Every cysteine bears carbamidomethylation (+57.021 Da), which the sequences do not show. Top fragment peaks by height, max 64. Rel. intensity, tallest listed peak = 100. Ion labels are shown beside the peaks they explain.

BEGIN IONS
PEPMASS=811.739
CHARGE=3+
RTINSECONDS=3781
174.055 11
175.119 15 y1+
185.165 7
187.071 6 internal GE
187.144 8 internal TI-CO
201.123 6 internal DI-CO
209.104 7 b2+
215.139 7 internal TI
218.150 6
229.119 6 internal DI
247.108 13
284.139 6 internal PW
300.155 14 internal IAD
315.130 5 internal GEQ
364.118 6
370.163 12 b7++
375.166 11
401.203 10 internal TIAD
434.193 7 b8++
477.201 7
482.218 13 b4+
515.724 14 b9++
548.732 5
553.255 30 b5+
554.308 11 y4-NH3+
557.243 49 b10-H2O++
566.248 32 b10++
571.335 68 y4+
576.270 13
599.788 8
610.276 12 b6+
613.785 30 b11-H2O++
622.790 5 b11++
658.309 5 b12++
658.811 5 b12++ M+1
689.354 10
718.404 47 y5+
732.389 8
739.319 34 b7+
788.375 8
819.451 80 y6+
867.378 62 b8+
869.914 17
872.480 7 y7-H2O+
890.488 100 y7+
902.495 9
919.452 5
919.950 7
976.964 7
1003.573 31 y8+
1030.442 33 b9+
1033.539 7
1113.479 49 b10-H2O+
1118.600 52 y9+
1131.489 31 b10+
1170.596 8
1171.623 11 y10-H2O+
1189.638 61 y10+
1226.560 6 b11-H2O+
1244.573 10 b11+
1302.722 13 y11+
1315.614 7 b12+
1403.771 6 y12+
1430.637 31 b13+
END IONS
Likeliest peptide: HACLAGEQYTIADIATFPWLR, 0.99
Modifications: only the fixed ones; Formula: C111H165N29O31S; Share of listed intensity explained: 86%; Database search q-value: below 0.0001; Protein match: Glutathione S-transferase (H16_A1090, Q0KCP0); Neutral mass: 2432.195 Da

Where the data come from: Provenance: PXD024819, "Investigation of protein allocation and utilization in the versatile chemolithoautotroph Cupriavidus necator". The analysed material came from Cupriavidus necator H16. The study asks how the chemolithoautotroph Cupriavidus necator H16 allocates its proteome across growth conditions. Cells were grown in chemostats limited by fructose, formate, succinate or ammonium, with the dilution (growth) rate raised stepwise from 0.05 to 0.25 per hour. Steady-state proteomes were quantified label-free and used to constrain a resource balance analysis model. Experimental condition: strain: H16 (DSM 428); genome: GCA_000009285.2; material: whole cells; setting: chemostat steady state; medium: minimal medium, ammonium limitation (fructose carbon source); dilution rate: 0.25 per hour. Protein digestion was performed with trypsin. Tandem mass spectra were obtained on Q Exactive HF by means of HCD fragmentation.